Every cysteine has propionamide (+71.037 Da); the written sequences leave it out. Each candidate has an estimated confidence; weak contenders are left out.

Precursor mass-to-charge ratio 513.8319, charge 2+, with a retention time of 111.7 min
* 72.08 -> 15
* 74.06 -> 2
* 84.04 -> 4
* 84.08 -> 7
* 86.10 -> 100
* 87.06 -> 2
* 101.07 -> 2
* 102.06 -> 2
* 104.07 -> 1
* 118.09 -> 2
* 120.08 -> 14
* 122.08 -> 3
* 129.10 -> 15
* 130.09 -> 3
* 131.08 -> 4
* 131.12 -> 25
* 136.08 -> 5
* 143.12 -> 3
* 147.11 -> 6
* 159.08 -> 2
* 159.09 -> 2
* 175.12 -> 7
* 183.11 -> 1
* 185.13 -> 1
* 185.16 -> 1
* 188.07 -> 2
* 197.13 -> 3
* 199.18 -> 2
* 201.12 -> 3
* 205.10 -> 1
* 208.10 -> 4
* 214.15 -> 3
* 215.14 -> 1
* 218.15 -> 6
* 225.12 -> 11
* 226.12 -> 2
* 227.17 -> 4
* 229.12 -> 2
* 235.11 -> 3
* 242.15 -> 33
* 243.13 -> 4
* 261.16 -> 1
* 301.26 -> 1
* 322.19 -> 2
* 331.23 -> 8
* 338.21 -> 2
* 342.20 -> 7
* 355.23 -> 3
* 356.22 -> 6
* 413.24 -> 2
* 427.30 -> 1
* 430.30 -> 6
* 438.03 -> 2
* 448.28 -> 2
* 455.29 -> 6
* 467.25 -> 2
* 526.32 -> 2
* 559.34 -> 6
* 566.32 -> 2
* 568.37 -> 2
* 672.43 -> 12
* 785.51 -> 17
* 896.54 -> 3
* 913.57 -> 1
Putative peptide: LQILEVLAK
Match confidence: near certain, 99%
Next best: none
Formula: C48H87N11O13 | Calculated mass: 1025.6485 Da | Mass error: +0.7 ppm | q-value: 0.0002 | From protein: Band 7 domain-containing protein (PANT1444_LOCUS13006, A0A7S0HPH7) | Protein positions: 380-388 | Neutral mass: 1025.649 Da | Residues the ladder does not order: none
What each peak is:
147.11	y(1)
218.15	y(2)
331.23	y(3)
430.30	y(4)
559.34	y(5)
672.43	y(6)
785.51	y(7)
913.57	y(8)
242.15	b(2)
355.23	b(3)
129.10	y(1)-H2O
130.09	y(1)-NH3
201.12	y(2)-NH3
896.54	y(8)-NH3
448.28	y(8)-H2O²⁺
225.12	b(2)-NH3
338.21	b(3)-NH3
214.15	a(2)
185.13	int. LA
199.18	int. IL-CO
227.17	int. IL
229.12	int. EV
342.20	int. LEV
356.22	int. ILE
413.24	int. EVLA
455.29	int. ILEV
72.08	V immonium
84.04	E-H2O immonium
84.08	K-NH3 immonium
86.10	L/I immonium
101.07	Q immonium
102.06	E immonium

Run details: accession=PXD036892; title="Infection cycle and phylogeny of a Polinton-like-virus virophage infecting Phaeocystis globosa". The enzyme used for digestion was trypsin. MS2 fragmentation method: HCD.